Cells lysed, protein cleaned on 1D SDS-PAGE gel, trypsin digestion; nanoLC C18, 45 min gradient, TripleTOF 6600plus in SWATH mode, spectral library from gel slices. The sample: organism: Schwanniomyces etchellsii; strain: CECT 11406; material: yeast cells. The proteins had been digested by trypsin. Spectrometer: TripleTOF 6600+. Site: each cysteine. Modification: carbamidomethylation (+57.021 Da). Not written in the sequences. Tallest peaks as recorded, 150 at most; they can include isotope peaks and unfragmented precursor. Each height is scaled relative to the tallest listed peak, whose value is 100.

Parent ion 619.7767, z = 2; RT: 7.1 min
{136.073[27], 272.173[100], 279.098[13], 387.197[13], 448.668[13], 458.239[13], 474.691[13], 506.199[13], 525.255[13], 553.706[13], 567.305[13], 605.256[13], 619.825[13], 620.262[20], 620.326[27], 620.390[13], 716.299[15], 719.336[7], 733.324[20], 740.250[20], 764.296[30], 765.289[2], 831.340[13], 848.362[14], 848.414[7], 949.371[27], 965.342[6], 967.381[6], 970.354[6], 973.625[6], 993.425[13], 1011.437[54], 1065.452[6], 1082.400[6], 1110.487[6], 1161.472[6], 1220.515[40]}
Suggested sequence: QVYDQM(+15.99)ADPR
Assignment confidence: 99%
Modified residues: oxidation on M6; Formula: C51H79N15O19S; Calculated monoisotopic mass: 1237.5397 Da; Cleavages seen: 7 of 9; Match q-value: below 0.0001; Precursor neutral mass: 1237.539 Da
Labelled peaks:
- Imm-Y, 136.073
- y2, 272.173
- int. YD, 279.098
- y3, 387.197
- y4, 458.239
- y6-NH3, 716.299
- y6, 733.324
- b6-NH3, 764.296
- y7-NH3, 831.340
- y7, 848.362
- b8-H2O, 949.371
- b8, 967.381
- y8-H2O, 993.425
- y8, 1011.437
- y9, 1110.487